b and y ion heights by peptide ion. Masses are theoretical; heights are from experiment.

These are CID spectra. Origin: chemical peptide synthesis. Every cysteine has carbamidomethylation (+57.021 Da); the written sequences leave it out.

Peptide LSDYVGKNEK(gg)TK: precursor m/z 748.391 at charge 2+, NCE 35
m/z 1349.6696 intensité 60 b11
m/z 1295.6591 intensité 20 y10
m/z 1248.6219 intensité 60 b10
m/z 1180.6321 intensité 20 y9
m/z 1017.5687 intensité 240 y8
m/z 1006.4840 intensité 100 b9
m/z 918.5003 intensité 1000 y7
m/z 877.4414 intensité 40 b8
m/z 861.4789 intensité 150 y6
m/z 763.3985 intensité 40 b7
m/z 733.3839 intensité 330 y5
m/z 691.8492 intensité 280 y11²⁺
m/z 675.3384 intensité 60 b11²⁺
m/z 648.3331 intensité 320 y10²⁺
m/z 635.3035 intensité 50 b6
m/z 624.8146 intensité 30 b10²⁺
m/z 619.3409 intensité 70 y4
m/z 590.8196 intensité 600 y9²⁺
m/z 578.2820 intensité 100 b5
m/z 509.2880 intensité 120 y8²⁺
m/z 490.2984 intensité 120 y3
m/z 479.2137 intensité 90 b4
m/z 459.7538 intensité 60 y7²⁺
m/z 382.2029 intensité 10 b7²⁺
m/z 316.1503 intensité 70 b3
m/z 248.1605 intensité 30 y2

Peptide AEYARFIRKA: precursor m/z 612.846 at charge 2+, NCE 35
m/z 1007.5421 intensité 50 b8
m/z 851.4410 intensité 50 b7
m/z 790.5046 intensité 20 y6
m/z 738.3569 intensité 10 b6
m/z 634.4035 intensité 70 y5
m/z 591.2885 intensité 100 b5
m/z 577.3275 intensité 270 y9²⁺
m/z 568.3222 intensité 1000 b9²⁺
m/z 512.8062 intensité 680 y8²⁺
m/z 504.2747 intensité 240 b8²⁺
m/z 487.3351 intensité 20 y4
m/z 431.2745 intensité 20 y7²⁺
m/z 426.2242 intensité 30 b7²⁺
m/z 395.7560 intensité 10 y6²⁺
m/z 374.2510 intensité 30 y3
m/z 364.1503 intensité 20 b3
m/z 218.1499 intensité 10 y2
m/z 201.0870 intensité 20 b2

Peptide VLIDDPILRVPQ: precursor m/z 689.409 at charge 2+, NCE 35
m/z 1165.6576 intensité 40 y10
m/z 1134.6881 intensité 1000 b10
m/z 1052.5735 intensité 110 y9
m/z 1035.6198 intensité 250 b9
m/z 937.5466 intensité 80 y8
m/z 879.5186 intensité 240 b8
m/z 822.5196 intensité 250 y7
m/z 766.4345 intensité 110 b7
m/z 725.4669 intensité 20 y6
m/z 653.3505 intensité 270 b6
m/z 639.8745 intensité 40 y11²⁺
m/z 616.3741 intensité 180 b11²⁺
m/z 612.3828 intensité 100 y5
m/z 583.3324 intensité 350 y10²⁺
m/z 567.8477 intensité 260 b10²⁺
m/z 556.2977 intensité 270 b5
m/z 526.7904 intensité 40 y9²⁺
m/z 518.3135 intensité 90 b9²⁺
m/z 499.2987 intensité 400 y4
m/z 469.2769 intensité 30 y8²⁺
m/z 441.2708 intensité 50 b4
m/z 411.7634 intensité 10 y7²⁺
m/z 343.1976 intensité 100 y3
m/z 326.2438 intensité 50 b3
m/z 244.1292 intensité 460 y2
m/z 213.1598 intensité 40 b2

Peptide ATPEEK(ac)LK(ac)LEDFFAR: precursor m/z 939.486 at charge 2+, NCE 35
m/z 1705.8795 intensité 10 y13
m/z 1703.8527 intensité 20 b14
m/z 1632.8156 intensité 40 b13
m/z 1485.7472 intensité 40 b12
m/z 1479.7842 intensité 20 y11
m/z 1350.7416 intensité 20 y10
m/z 1338.6787 intensité 30 b11
m/z 1223.6519 intensité 70 b10
m/z 1180.6361 intensité 70 y9
m/z 1094.6093 intensité 90 b9
m/z 1067.5520 intensité 130 y8
m/z 981.5251 intensité 100 b8
m/z 903.9673 intensité 20 y14²⁺
m/z 897.4465 intensité 200 y7
m/z 853.4434 intensité 1000 y13²⁺
m/z 811.4196 intensité 70 b7
m/z 804.9171 intensité 80 y12²⁺
m/z 784.3624 intensité 160 y6
m/z 698.3356 intensité 20 b6
m/z 669.8430 intensité 10 b11²⁺
m/z 655.3198 intensité 150 y5
m/z 540.2929 intensité 70 y4
m/z 393.2245 intensité 70 y3

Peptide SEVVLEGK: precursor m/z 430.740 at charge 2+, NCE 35
m/z 657.3454 intensité 50 b6
m/z 644.3978 intensité 1000 y6
m/z 545.3293 intensité 400 y5
m/z 528.3028 intensité 40 b5
m/z 446.2609 intensité 180 y4
m/z 415.2187 intensité 100 b4
m/z 387.2238 intensité 20 y7²⁺
m/z 333.1768 intensité 70 y3
m/z 322.7025 intensité 30 y6²⁺
m/z 316.1503 intensité 210 b3
m/z 217.0819 intensité 480 b2
m/z 204.1343 intensité 50 y2

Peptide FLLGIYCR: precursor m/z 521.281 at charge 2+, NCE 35
m/z 894.4866 intensité 30 y7
m/z 867.4433 intensité 30 b7
m/z 781.4025 intensité 1000 y6
m/z 707.4127 intensité 40 b6
m/z 668.3185 intensité 780 y5
m/z 611.2970 intensité 140 y4
m/z 544.3494 intensité 270 b5
m/z 498.2129 intensité 670 y3
m/z 447.7469 intensité 20 y7²⁺
m/z 431.2653 intensité 270 b4
m/z 391.2049 intensité 260 y6²⁺
m/z 374.2438 intensité 180 b3
m/z 335.1496 intensité 60 y2
m/z 261.1598 intensité 480 b2
m/z 175.1190 intensité 30 y1